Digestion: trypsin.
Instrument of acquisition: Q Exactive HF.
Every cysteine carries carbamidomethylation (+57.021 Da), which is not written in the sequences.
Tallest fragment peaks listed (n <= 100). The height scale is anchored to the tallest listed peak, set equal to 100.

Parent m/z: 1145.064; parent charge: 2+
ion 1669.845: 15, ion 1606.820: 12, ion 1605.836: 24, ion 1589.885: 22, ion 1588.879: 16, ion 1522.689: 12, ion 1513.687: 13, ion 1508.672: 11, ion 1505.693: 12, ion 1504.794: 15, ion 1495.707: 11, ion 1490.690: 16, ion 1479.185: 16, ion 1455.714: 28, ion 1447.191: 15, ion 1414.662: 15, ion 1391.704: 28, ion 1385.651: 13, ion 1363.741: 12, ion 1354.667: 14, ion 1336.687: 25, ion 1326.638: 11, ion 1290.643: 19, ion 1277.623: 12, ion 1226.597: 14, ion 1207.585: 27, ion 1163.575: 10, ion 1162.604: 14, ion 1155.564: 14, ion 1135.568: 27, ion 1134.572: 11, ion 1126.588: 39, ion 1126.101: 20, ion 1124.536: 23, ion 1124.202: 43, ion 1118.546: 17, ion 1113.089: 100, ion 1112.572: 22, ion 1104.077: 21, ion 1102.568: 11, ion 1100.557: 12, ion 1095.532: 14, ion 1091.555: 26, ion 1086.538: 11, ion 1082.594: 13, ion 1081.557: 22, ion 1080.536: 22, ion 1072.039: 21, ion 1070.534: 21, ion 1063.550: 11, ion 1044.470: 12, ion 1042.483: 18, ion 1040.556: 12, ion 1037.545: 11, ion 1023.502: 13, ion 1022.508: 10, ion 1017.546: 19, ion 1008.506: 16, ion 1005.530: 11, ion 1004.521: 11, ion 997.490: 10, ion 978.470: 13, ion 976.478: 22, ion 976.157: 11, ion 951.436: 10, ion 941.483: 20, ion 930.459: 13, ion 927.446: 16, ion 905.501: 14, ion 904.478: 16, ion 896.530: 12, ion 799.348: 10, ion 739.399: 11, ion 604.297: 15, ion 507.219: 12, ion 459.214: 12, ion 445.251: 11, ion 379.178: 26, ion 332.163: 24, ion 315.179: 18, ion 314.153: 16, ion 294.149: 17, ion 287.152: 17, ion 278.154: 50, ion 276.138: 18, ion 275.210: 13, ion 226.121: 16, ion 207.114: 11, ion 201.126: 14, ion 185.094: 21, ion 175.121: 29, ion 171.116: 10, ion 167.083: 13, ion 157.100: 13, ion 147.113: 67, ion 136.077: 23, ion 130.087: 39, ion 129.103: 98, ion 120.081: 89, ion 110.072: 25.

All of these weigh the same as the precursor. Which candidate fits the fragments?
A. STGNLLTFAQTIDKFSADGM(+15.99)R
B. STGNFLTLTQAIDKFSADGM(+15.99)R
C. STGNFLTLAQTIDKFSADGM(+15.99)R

Option B. The number of matched b and y ions is 9 for A, 14 for B and 11 for C.

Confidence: very strong
Assigned peaks: 175.121 -> y1, 379.178 -> y3, 799.348 -> y7, 927.446 -> y8, 1042.483 -> y9, 1155.564 -> y10, 1226.597 -> y11, 1354.667 -> y12, 1455.714 -> y13, 1669.845 -> y15, 1022.508 -> y18++, 507.219 -> b5, 1063.550 -> b10, 1134.572 -> b11, 315.179 -> y3-CH4SO, 978.470 -> y9-CH4SO, 1091.555 -> y10-CH4SO, 1162.604 -> y11-CH4SO, 1391.704 -> y13-CH4SO, 1504.794 -> y14-CH4SO, 1605.836 -> y15-CH4SO, 120.081 -> F immonium